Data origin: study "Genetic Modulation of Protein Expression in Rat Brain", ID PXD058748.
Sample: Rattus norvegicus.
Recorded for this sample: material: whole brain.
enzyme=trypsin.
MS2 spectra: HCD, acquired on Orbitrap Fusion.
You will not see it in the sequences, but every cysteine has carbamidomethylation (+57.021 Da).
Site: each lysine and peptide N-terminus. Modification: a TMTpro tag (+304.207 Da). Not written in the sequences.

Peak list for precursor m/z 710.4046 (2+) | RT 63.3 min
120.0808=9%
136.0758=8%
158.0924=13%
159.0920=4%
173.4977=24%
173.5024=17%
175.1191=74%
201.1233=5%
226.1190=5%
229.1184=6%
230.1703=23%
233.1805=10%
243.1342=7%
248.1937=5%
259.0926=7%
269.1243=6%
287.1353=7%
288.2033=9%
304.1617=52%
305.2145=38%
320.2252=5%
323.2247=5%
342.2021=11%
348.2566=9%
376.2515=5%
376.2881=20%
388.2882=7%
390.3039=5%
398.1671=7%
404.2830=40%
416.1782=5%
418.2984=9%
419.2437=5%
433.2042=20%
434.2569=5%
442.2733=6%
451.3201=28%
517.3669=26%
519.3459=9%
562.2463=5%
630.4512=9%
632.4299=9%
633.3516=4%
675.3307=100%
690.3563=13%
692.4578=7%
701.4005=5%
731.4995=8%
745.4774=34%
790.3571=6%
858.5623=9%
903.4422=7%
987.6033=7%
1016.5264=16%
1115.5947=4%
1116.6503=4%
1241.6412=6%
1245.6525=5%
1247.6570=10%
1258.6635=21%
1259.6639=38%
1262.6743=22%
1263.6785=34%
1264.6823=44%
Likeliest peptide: VILDLEEER
Certainty: 0.99
Calculated mass: 1418.7941 Da
Mass error: +0.3 ppm
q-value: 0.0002
Observed mass: 1418.795 Da
Fragment matches:
120.0808=9% = unassigned
136.0758=8% = unassigned
158.0924=13% = y1-17
159.0920=4% = unassigned
173.4977=24% = unassigned
173.5024=17% = unassigned
175.1191=74% = y1
201.1233=5% = internal-LD-28
226.1190=5% = unassigned
229.1184=6% = internal-LD
230.1703=23% = unassigned
233.1805=10% = unassigned
243.1342=7% = internal-LE
248.1937=5% = unassigned
259.0926=7% = internal-EE
269.1243=6% = unassigned
287.1353=7% = y2-17
288.2033=9% = unassigned
304.1617=52% = y2
305.2145=38% = tag ion
320.2252=5% = unassigned
323.2247=5% = unassigned
342.2021=11% = internal-ILD
348.2566=9% = unassigned
376.2515=5% = unassigned
376.2881=20% = a1
388.2882=7% = unassigned
390.3039=5% = unassigned
398.1671=7% = unassigned
404.2830=40% = b1
416.1782=5% = y3-17
418.2984=9% = unassigned
419.2437=5% = unassigned
433.2042=20% = y3
434.2569=5% = unassigned
442.2733=6% = unassigned
451.3201=28% = unassigned
517.3669=26% = b2
519.3459=9% = unassigned
562.2463=5% = y4
630.4512=9% = b3
632.4299=9% = unassigned
633.3516=4% = unassigned
675.3307=100% = y5
690.3563=13% = unassigned
692.4578=7% = unassigned
701.4005=5% = p-18^2+
731.4995=8% = unassigned
745.4774=34% = b4
790.3571=6% = y6
858.5623=9% = b5
903.4422=7% = y7
987.6033=7% = b6
1016.5264=16% = y8
1115.5947=4% = unassigned
1116.6503=4% = b7
1241.6412=6% = unassigned
1245.6525=5% = unassigned
1247.6570=10% = unassigned
1258.6635=21% = unassigned
1259.6639=38% = unassigned
1262.6743=22% = unassigned
1263.6785=34% = unassigned
1264.6823=44% = unassigned